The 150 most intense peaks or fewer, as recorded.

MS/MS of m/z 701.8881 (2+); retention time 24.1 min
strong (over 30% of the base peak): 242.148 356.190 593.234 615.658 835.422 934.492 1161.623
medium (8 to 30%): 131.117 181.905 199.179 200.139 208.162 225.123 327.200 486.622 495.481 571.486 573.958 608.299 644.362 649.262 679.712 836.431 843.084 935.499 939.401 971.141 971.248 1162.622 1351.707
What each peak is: b2-NH3 225.123; b2 242.148; NIV internal 327.200; b3 356.190; y5 608.299; y7 835.422; y7 13C 836.431; y8 934.492; y8 13C 935.499; y10 1161.623; y10 13C 1162.622
Best candidate: LQNIVVQGQFEK (fairly high)
Modified residues: none
Elemental formula: C63H103N17O19
Precursor error: +0.0 ppm
Bond coverage: 5 of 11
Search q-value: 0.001
Species: Spironucleus salmonicida
Neutral mass: 1401.762 Da
Order not shown by the fragments: L1-Q2, V6-Q7, G8-K12

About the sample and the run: The sample was taken from Spironucleus salmonicida. Sample conditions: extract: native anti-HA co-immunoprecipitation eluate. The sample was digested using trypsin. Instrument | Orbitrap Fusion Lumos.